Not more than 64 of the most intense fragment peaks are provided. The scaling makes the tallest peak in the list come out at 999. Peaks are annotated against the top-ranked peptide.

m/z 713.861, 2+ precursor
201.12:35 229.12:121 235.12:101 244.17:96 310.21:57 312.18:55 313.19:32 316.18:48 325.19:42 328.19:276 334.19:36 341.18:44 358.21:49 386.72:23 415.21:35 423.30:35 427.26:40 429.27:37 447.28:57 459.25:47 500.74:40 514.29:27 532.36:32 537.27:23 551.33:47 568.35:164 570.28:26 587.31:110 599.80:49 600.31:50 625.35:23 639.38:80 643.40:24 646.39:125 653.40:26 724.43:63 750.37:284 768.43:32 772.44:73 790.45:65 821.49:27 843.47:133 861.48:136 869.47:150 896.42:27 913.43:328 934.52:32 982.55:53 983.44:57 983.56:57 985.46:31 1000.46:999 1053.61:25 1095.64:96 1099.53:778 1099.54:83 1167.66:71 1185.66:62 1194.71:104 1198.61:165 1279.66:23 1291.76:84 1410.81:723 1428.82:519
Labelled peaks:
312.18	y2+ +HR
459.25	y3+ +F
587.31	y4+ +Q
750.37	y5+ +Y
913.43	y6+ +Y
1000.46	y7+ +S
500.74	y7++
1099.53	y8+ +V
1198.61	y9+ +V
599.80	y9++
229.12	b2+ +DL
328.19	b3+ +V
427.26	b4+ +V
514.29	b5+ +S
570.28	y4-NH3+
896.42	y6-NH3+
983.44	y7-NH3+
201.12	a2+
600.31	y9++ isotope
Putative peptide: DLVVSYYQFHR
Posterior probability: 0.99
Not ruled out: none close
Modifications: none | Chemical formula: C67H95N17O18 | Intensity explained: 48% | Bond coverage: 8 of 10 | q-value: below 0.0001 | Organism: Homo sapiens | Neutral mass: 1425.707 Da | Order taken from the database: D1-L2, H10-R11

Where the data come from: In terms of species, the sample is from Homo sapiens. Recorded for this sample: material: cerebral cortex; clinical group: chronic traumatic encephalopathy; extract: sarkosyl-insoluble fraction. Proteolysis: trypsin. The experiment used timsTOF Pro as its mass spectrometer.